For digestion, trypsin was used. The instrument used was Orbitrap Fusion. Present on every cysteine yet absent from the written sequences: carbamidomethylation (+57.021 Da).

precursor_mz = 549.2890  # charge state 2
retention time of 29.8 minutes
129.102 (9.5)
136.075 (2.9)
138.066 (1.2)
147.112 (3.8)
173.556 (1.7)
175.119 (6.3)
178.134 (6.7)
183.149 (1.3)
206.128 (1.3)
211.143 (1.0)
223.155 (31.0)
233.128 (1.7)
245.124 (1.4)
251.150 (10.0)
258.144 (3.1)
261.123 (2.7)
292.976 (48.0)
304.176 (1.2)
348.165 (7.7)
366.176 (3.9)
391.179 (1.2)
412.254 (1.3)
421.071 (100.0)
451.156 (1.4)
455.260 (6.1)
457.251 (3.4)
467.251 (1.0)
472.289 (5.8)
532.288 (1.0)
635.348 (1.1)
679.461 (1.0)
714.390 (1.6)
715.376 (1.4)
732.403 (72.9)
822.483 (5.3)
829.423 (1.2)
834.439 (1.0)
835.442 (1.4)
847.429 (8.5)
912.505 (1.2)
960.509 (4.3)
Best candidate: HIDPYPLSR (0.99)
Modifications: none
Elemental formula: C50H76N14O14
Calculated mass: 1096.5665 Da
Error: -2.8 ppm
Bonds covered: 6 of 8
Residues the ladder does not order: P6-S8
Identified fragments: 136.075 Imm-Y, 175.119 y(1), 183.149 internal-PL-28, 211.143 internal-PL, 223.155 a(2), 233.128 internal-PY-28, 245.124 y(2)-17, 251.150 b(2), 261.123 internal-PY, 348.165 b(3)-18, 366.176 b(3), 455.260 y(4)-17, 472.289 y(4), 635.348 y(5), 714.390 y(6)-18, 715.376 y(6)-17, 732.403 y(6), 829.423 y(7)-18, 847.429 y(7), 960.509 y(8)